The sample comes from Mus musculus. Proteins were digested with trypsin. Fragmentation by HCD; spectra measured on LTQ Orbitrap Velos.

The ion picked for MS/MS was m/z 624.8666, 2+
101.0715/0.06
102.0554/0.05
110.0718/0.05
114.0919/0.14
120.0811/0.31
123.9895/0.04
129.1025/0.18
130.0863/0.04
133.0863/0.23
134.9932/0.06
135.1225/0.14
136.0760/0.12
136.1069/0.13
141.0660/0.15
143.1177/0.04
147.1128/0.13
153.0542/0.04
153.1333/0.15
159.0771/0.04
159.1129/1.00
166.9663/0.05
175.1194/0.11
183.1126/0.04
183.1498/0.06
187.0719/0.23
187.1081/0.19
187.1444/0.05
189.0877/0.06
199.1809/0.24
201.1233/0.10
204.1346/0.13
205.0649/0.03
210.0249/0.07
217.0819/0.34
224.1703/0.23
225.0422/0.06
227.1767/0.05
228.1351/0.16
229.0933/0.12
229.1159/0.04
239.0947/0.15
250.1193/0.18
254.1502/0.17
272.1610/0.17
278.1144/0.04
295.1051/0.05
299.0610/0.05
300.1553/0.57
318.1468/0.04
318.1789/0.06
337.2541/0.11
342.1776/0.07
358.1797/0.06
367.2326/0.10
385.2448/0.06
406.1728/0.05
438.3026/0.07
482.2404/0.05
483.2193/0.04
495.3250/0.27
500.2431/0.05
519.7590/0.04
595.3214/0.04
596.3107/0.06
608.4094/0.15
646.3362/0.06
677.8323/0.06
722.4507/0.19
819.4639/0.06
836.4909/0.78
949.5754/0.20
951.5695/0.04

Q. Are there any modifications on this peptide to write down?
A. Yes. Modification list: a heavy SILAC label on K12.

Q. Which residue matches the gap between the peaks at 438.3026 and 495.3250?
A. The observed gap, 57.0224, agrees with the residue mass of glycine (G), 57.0215.

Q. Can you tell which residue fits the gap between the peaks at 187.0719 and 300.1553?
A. Subtraction gives 113.0834, which matches the residue mass of leucine or isoleucine (L/I) (113.0841).

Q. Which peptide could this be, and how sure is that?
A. ADLINNLGTIAK[Label:13C(6)], confident

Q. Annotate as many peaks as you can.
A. y1 (153.1333), y2 (224.1703), y3 (337.2541), y4 (438.3026), y5 (495.3250), y6 (608.4094), y7 (722.4507), y8 (836.4909), y9 (949.5754), b2 (187.0719), b3 (300.1553), y1-18 (135.1225), y1-17 (136.1069), y8-17 (819.4639), a2 (159.0771), a3 (272.1610), int(INN) (342.1776), int(LGTI) (385.2448)

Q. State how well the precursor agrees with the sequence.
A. Theoretical m/z 624.8663; mass error +0.5 ppm.

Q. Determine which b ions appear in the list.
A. b2 and b3.

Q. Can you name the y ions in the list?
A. y1, y2, y3, y4, y5, y6, y7, y8 and y9.

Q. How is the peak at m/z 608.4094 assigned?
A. The peak at m/z 608.4094 belongs to y6, i.e. the last 6 residues (LGTIAK), charge 1+.